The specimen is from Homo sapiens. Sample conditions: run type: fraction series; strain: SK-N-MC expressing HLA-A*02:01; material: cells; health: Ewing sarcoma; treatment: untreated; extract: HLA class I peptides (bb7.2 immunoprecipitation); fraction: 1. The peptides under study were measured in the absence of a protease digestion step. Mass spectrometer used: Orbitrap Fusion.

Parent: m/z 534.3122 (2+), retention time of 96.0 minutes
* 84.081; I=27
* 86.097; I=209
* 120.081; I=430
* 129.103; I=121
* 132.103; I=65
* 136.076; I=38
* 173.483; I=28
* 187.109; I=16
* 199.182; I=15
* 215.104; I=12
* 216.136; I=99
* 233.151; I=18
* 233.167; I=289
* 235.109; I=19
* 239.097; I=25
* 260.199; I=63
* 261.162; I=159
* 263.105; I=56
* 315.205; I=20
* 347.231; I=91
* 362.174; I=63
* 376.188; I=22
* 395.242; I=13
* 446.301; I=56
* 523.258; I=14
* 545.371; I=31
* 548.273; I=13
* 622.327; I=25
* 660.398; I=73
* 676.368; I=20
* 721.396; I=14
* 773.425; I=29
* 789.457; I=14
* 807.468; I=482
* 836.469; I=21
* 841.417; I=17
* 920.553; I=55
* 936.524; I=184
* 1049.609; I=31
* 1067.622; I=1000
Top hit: FLFDVVSKI - very strong
Modified residues: none
Molecular formula: C53H82N10O13
Calculated mass: 1066.6063 Da
Error: +3.3 ppm
Bonds covered: 8 of 8
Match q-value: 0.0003
Measured neutral mass: 1066.610 Da
Labelled peaks: Imm-K-NH3 (84.081); Imm-L/I (86.097); Imm-F (120.081); y1 (132.103); internal VS (187.109); internal DV (215.104); internal SK (216.136); a2 (233.167); internal FD-CO (235.109); y2 (260.199); b2 (261.162); internal FD (263.105); internal VSK (315.205); y3 (347.231); internal FDV (362.174); internal LFD (376.188); y4 (446.301); b4 (523.258); y5 (545.371); b5 (622.327); y6 (660.398); b6 (721.396); y7-H2O (789.457); y7 (807.468); y8 (920.553); b8 (936.524); parent (1067.622)